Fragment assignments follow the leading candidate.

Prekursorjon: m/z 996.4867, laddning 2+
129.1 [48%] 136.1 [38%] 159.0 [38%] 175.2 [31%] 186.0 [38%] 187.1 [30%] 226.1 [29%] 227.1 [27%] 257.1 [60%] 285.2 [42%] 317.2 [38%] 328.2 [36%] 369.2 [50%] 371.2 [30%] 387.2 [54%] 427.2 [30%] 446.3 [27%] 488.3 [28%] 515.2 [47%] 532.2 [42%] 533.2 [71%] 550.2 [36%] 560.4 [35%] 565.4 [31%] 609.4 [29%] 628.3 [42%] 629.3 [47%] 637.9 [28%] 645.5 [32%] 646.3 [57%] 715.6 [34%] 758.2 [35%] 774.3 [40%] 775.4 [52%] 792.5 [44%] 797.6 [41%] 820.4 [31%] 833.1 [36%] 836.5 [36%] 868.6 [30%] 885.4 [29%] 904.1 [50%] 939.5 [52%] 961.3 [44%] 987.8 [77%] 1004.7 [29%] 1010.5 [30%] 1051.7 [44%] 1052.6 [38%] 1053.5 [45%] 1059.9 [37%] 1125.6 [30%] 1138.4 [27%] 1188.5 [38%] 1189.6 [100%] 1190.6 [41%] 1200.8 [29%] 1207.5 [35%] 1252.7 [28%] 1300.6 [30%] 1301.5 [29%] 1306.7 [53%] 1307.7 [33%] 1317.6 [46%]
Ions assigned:
ion	m/z
y10	1189.6
prec-H2O++	987.8
b3	257.1
y8	939.5
y16++	904.1
y1-H2O	129.1
y11	1317.6
b10	1053.5
y13++	797.6
y10 M+1	1190.6
immonium Y	136.1
y3	317.2
b2	186.0
b4	328.2
y14++	833.1
y7	836.5
y5	560.4
y15++	868.6
y11-NH3	1300.6
y11-NH3 M+1	1301.5
y4	446.3
Best match: ANAAAYLQHLCFENEGIK, probability 99%
Formula: C88H134N24O27S
Theoretical neutral mass: 1990.9571 Da
Error: +0.9 ppm
Explained intensity: 37%
Cleavages seen: 11 of 17
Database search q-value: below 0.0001
Organism: Mus musculus
Observed mass: 1990.959 Da
Order not fixed by the main ion series: A1-N2, Y6-L7, H9-L10, F12-E13, G16-K18

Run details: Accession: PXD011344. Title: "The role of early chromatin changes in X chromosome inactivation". Sample organism: Mus musculus. Experimental condition: strain: TX1072 female embryonic stem cell line or derived clone; material: embryonic stem cell nuclear extract; extract: anti-FLAG immunoprecipitation, on-bead digest. Digestion was done with trypsin. Spectra were acquired by HCD fragmentation; the instrument was Orbitrap Fusion. Fragments were measured at unit resolution, so match them within 0.5 m/z.